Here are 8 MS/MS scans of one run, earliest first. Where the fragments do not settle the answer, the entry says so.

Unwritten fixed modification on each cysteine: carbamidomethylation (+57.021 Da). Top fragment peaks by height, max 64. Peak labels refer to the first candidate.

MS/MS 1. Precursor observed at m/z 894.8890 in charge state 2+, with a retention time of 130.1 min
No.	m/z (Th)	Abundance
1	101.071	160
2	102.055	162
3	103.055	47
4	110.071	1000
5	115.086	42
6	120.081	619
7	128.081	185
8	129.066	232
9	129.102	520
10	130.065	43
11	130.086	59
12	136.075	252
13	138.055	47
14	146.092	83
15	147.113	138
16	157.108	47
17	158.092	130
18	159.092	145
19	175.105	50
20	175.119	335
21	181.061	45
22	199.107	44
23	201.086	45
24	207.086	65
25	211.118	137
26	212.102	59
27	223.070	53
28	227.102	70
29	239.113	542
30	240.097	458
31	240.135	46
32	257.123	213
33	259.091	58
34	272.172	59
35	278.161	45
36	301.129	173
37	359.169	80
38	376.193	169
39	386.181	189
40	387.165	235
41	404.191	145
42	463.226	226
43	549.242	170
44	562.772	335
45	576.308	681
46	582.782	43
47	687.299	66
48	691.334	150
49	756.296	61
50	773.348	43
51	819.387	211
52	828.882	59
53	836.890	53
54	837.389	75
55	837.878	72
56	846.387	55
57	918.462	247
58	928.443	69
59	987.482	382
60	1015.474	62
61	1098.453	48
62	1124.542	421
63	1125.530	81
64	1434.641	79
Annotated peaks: 175.119: y1 +R; 376.193: y4 +GGS; 463.226: y5 +S; 576.308: y6 +L; 691.334: y7 +D; 819.387: y8 +Q; 918.462: y9 +V; 257.123: b2 +QQ; 404.191: b3 +F; 157.108: y1-H2O; 158.092: y1-NH3; 359.169: y4-NH3; 987.482: y10-H3PO4; 1124.542: y11-H3PO4; 562.772: y11-H3PO4 2+; 239.113: b2-H2O; 240.097: b2-NH3; 386.181: b3-H2O; 387.165: b3-NH3; 549.242: b4-H2O; 101.071: a1; 301.129: int YH; 110.071: imm. H; 120.081: imm. F; 136.075: imm. Y
Putative peptide: QQFYHS[Phospho]VQDLSGGSR
Certainty: 99%
Measured neutral mass: 1787.763 Da
Stretches of unproven order: Y4-S6, G12-S14

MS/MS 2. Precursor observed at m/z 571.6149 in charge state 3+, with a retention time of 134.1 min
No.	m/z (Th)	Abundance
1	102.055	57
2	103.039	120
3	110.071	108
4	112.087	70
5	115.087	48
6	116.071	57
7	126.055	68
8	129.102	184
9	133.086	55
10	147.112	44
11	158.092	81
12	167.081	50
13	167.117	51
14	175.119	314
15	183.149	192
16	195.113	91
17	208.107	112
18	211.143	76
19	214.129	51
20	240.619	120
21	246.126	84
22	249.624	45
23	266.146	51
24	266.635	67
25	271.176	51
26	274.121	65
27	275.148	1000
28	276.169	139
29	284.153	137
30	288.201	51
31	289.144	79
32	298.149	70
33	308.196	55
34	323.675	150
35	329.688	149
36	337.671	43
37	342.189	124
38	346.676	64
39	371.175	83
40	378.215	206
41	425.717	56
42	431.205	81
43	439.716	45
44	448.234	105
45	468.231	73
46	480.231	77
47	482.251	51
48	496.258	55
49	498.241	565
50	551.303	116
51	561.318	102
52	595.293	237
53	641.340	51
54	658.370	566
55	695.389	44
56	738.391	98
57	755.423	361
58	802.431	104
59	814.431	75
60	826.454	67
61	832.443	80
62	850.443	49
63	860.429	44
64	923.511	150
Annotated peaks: 175.119: y1 +R; 288.201: y2 +L; 448.234: y3 +C; 561.318: y4 +I; 658.370: y5 +P; 329.688: y5 2+; 755.423: y6 +P; 378.215: y6 2+; 826.454: y7 +A; 923.511: y8 +P; 214.129: b2 +RG; 342.189: b3 +Q; 158.092: y1-NH3; 271.176: y2-NH3; 431.205: y3-NH3; 641.340: y5-NH3; 738.391: y6-NH3; 498.241: b5-H3PO4; 249.624: b5-H3PO4 2+; 595.293: b6-H3PO4; 298.149: b6-H3PO4 2+; 346.676: b7-H3PO4 2+; 860.429: b9-H3PO4; 167.117: int PP-CO; 183.149: int PI-CO; 195.113: int PP; 211.143: int PI; 246.126: int IC-CO; 274.121: int IC; 308.196: int PPI; 371.175: int PIC; 112.087: imm. R-NH3
Putative peptide: RGQSS[Phospho]PPPAPPICLR
Certainty: 70%
Alternative assignments: RGQS[Phospho]SPPPAPPICLR (30%)
Measured neutral mass: 1711.823 Da

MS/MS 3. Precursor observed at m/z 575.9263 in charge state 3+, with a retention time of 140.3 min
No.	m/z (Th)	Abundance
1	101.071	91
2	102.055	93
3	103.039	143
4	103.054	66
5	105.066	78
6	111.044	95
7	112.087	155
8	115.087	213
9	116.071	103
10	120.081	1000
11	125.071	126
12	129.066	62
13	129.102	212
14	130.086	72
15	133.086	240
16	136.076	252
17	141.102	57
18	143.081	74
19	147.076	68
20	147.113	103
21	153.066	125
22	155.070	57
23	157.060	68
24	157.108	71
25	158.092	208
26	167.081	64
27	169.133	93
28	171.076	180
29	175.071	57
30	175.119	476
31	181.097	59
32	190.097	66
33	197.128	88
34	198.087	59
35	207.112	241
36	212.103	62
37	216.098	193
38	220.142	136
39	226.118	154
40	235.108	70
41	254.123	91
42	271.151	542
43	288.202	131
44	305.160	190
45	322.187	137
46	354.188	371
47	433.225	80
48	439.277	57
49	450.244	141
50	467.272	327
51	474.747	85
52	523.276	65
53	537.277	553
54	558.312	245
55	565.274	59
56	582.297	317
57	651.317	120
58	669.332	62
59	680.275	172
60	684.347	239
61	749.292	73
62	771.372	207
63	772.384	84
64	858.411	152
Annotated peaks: 175.119: y1 +R; 322.187: y2 +F; 450.244: y3 +Q; 537.277: y4 +S; 684.347: y5 +F; 771.372: y6 +S; 858.411: y7 +S; 271.151: b2 +RN; 680.275: b5 +T[Phospho]ID; 157.108: y1-H2O; 158.092: y1-NH3; 305.160: y2-NH3; 254.123: b2-NH3; 354.188: b3-H3PO4; 467.272: b4-H3PO4; 582.297: b5-H3PO4; 669.332: b6-H3PO4; 749.292: b6-H2O; 147.076: int SS-CO; 157.060: int SS-H2O; 175.071: int SS; 198.087: int SQ-H2O; 207.112: int SF-CO; 216.098: int SQ; 235.108: int SF; 101.071: imm. Q; 112.087: imm. R-NH3; 120.081: imm. F
Putative peptide: RNT[Phospho]IDSTSSFSQFR
Certainty: 99%
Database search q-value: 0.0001
Measured neutral mass: 1724.757 Da
Stretches of unproven order: R1-N2, T3-D5, S6-T7

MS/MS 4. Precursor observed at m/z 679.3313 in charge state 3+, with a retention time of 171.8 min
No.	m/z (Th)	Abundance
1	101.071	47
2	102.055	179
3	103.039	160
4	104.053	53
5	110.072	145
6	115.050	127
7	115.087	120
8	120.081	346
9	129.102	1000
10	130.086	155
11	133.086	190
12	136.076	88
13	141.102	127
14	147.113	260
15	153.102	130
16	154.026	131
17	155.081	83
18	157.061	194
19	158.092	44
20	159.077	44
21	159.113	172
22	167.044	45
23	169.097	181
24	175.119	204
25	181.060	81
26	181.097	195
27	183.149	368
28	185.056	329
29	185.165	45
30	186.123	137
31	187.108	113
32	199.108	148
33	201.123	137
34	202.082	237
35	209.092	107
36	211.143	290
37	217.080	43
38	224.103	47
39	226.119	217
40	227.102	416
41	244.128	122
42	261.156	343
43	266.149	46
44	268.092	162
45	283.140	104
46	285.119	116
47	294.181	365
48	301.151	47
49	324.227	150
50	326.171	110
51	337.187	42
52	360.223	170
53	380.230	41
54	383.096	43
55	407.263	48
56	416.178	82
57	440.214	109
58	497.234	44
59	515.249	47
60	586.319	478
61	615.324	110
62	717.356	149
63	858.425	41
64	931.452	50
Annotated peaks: 147.113: y1 +K; 261.156: y2 +N; 360.223: y3 +V; 586.319: y5 +PE; 717.356: y6 +M; 931.452: y8 +DV; 202.082: b2 +SN; 383.096: b3 +T[Phospho]; 129.102: y1-H2O; 130.086: y1-NH3; 244.128: y2-NH3; 185.056: b2-NH3; 285.119: b3-H3PO4; 301.151: int DGK; 324.227: int PIL; 326.171: int PEV; 416.178: int DGKD; 440.214: int PEVN; 102.055: imm. E; 104.053: imm. M
Putative peptide: SNT[Phospho]PILVDGKDVMPEVNK
Certainty: 90%
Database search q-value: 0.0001
Measured neutral mass: 2034.972 Da
Stretches of unproven order: S1-N2, P4-K10, D11-V12, P14-E15

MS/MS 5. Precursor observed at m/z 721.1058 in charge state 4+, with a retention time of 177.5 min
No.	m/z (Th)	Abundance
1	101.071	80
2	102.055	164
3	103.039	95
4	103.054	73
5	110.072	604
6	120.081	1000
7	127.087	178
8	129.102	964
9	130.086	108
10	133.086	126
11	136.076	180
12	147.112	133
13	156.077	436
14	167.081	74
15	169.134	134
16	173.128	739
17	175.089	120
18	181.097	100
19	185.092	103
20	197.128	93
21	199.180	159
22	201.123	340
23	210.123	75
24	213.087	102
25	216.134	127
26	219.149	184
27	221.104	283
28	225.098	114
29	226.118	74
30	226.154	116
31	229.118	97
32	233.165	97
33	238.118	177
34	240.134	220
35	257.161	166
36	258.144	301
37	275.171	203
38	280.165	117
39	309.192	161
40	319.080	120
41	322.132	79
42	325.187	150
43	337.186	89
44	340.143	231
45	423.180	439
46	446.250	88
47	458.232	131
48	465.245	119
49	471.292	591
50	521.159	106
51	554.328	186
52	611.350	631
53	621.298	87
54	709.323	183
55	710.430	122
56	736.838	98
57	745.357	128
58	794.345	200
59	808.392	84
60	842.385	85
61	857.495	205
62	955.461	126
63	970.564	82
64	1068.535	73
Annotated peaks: 147.112: y1 +K; 275.171: y2 +Q; 471.292: y4 +PV; 709.323: y6 +GT[Phospho]; 808.392: y7 +V; 955.461: y8 +F; 1068.535: y9 +I; 340.143: b3 +AMH; 521.159: b4 +T[Phospho]; 736.838: b13 2+; 794.345: b14 2+ +D; 129.102: y1-H2O; 130.086: y1-NH3; 257.161: y2-H2O; 258.144: y2-NH3; 554.328: y5-H3PO4; 611.350: y6-H3PO4; 857.495: y8-H3PO4; 970.564: y9-H3PO4; 322.132: b3-H2O; 423.180: b4-H3PO4; 745.357: b14-H3PO4 2+; 842.385: b15-NH3 2+; 175.089: a2; 167.081: int PS-H2O; 169.134: int PV-CO; 185.092: int PS; 197.128: int PV; 201.123: int DI-CO; 226.154: int PK; 229.118: int DI; 319.080: int HT[Phospho]; 325.187: int PVQ; 101.071: imm. Q; 102.055: imm. E; 110.072: imm. H; 120.081: imm. F
Putative peptide: AMHT[Phospho]PKPSVGEEKDIIIFVGT[Phospho]PVQK
Certainty: 90%
Alternative assignments: AMHTPKPS[Phospho]VGEEKDIIIFVGT[Phospho]PVQK (5%)
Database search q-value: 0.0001
Measured neutral mass: 2880.394 Da
Stretches of unproven order: A1-H3, P5-K13, G20-T21, P22-V23

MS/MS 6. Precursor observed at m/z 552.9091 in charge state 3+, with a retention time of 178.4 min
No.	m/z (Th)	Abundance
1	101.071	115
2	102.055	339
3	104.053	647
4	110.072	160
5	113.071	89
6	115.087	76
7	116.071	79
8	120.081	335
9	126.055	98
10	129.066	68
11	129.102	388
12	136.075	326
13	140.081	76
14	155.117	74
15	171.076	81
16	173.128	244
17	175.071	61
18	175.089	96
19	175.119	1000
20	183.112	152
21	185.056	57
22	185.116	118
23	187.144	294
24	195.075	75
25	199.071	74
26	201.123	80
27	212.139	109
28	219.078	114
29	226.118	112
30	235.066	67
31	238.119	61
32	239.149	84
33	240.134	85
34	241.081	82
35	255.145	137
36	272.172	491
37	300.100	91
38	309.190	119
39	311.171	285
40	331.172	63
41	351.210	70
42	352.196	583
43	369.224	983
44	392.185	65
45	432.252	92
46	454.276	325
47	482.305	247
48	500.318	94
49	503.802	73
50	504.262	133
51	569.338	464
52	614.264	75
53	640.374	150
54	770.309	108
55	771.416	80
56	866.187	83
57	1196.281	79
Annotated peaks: 175.119: y1 +R; 272.172: y2 +P; 369.224: y3 +P; 185.116: y3 2+; 482.305: y4 +L; 569.338: y5 +S; 640.374: y6 +A; 771.416: y7 +M; 175.071: b2 +SS; 255.145: y2-NH3; 352.196: y3-NH3; 173.128: int SL-CO; 183.112: int SL-H2O; 201.123: int SL; 101.071: imm. Q; 104.053: imm. M
Putative peptide: SSS[Phospho]LQGMDMASLPPR
Certainty: 85%
Alternative assignments: S[Phospho]SSLQGMDMASLPPR (5%); SS[Phospho]SLQGMDMASLPPR (5%)
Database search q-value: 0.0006
Measured neutral mass: 1655.705 Da
Stretches of unproven order: S3-D8

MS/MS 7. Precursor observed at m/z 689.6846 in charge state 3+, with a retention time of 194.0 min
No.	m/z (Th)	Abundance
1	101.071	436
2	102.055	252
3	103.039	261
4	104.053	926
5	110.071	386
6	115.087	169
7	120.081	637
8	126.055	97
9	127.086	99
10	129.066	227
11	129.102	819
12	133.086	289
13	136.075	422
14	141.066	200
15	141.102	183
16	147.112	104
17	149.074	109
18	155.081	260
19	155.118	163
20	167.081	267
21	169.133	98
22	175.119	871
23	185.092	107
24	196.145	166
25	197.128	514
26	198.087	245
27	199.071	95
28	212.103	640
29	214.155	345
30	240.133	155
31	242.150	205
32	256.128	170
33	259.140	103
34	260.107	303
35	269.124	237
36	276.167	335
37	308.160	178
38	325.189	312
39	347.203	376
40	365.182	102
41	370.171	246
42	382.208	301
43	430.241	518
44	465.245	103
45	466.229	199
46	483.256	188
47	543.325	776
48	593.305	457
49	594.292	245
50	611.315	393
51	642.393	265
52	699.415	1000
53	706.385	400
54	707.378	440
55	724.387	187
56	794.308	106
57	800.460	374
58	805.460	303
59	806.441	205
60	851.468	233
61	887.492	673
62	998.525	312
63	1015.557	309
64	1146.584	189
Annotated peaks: 175.119: y1 +R; 276.167: y2 +T; 347.203: y3 +A; 242.150: b2 +QL; 611.315: b6; 259.140: y2-NH3; 430.241: y4-H3PO4; 543.325: y5-H3PO4; 642.393: y6-H3PO4; 699.415: y7-H3PO4; 800.460: y8-H3PO4; 887.492: y9-H3PO4; 1015.557: y10-H3PO4; 1146.584: y11-H3PO4; 325.189: b3-H2O; 382.208: b4-H2O; 593.305: b6-H2O; 594.292: b6-NH3; 706.385: b7-H2O; 707.378: b7-NH3; 805.460: b8-H2O; 806.441: b8-NH3; 101.071: a1; 214.155: a2; 127.086: int GP-CO; 155.081: int GP; 212.103: int PN; 256.128: int TGP; 260.107: int MQ; 269.124: int GPN; 370.171: int TGPN; 104.053: imm. M
Putative peptide: QLTGPNLVMQSTGVLT[Phospho]ATR
Certainty: 99%
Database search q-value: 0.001
Measured neutral mass: 2066.032 Da
Stretches of unproven order: Q1-L2, T3-N6, L7-T16

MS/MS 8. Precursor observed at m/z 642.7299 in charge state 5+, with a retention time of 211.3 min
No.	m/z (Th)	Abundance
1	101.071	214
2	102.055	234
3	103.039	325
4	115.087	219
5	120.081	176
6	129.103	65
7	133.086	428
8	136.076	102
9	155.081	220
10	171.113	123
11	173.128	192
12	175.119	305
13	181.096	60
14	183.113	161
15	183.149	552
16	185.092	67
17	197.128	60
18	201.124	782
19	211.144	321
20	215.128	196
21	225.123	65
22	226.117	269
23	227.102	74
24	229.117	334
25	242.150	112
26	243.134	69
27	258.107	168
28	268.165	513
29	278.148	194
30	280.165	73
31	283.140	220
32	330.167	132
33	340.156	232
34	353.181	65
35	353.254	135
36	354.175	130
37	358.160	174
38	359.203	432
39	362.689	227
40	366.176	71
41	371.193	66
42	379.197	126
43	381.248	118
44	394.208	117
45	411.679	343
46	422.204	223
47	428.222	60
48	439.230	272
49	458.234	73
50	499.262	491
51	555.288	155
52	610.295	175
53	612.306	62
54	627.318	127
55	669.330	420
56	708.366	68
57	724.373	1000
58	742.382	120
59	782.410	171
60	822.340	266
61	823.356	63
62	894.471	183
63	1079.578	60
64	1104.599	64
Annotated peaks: 175.119: y1 +R; 359.203: y3 +PS; 411.679: y7 2+; 155.081: b2 +GP; 439.230: b5 +GQV; 708.366: b8 +PTA; 428.222: y4-H3PO4; 499.262: y5-H3PO4; 627.318: y6-H3PO4; 724.373: y7-H3PO4; 362.689: y7-H3PO4 2+; 894.471: y9-H3PO4; 422.204: b5-NH3; 268.165: int PLG; 283.140: int PGQ; 330.167: int SLE; 353.181: int ELQ-H2O; 358.160: int EVE; 371.193: int ELQ; 381.248: int PLGL; 101.071: imm. Q; 102.055: imm. E
Putative peptide: GPGQVPTATSALSLELQEVEPLGLPQAS[Phospho]PSR
Certainty: 90%
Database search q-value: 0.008
Measured neutral mass: 3208.613 Da
Stretches of unproven order: G1-P2, G3-V5, P6-A8, T9-L24, P25-S28, P29-S30

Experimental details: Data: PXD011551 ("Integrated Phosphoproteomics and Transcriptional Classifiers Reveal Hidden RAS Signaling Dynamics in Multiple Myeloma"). Derived from Homo sapiens. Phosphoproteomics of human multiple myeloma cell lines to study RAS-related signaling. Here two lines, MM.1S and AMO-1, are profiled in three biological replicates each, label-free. Experimental condition: health: multiple myeloma; strain: MM.1S; extract: phosphopeptide enrichment (Fe3+-IMAC). The protease used was trypsin. How were the spectra acquired? On Q Exactive Plus, using HCD.